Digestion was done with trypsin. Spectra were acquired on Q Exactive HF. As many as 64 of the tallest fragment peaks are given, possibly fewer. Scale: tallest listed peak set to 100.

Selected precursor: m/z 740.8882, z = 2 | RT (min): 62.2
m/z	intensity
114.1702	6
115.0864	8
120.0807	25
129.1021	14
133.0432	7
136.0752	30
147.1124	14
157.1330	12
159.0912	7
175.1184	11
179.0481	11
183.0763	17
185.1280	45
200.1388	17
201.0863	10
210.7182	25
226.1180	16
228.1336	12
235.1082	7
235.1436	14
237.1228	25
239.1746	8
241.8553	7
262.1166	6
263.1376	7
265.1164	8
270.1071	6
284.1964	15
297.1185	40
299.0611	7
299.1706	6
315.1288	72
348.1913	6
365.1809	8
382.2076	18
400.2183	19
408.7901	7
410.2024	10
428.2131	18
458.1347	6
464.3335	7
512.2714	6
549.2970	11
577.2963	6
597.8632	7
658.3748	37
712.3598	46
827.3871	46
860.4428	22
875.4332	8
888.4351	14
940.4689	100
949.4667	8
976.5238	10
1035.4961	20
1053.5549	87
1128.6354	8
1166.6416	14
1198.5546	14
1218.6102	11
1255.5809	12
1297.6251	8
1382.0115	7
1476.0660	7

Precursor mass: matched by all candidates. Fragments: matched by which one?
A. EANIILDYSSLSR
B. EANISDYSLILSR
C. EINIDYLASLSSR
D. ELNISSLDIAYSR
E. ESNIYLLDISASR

(A)

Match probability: 0.99
Interpreted peaks: 940.4689 [y8]; 1053.5549 [y9]; 315.1288 [b3]; 712.3598 [y6]; 827.3871 [y7]; 297.1185 [b3-18]; 136.0752 [immonium Y]; 400.2183 [a4]; 428.2131 [b4]; 200.1388 [int NI-28]; 183.0763 [b2-18]; 1166.6416 [y10]; 228.1336 [int NI]; 549.2970 [y5]; 175.1184 [y1]; 410.2024 [b4-18]; 201.0863 [b2]; 299.1706 [int ANI]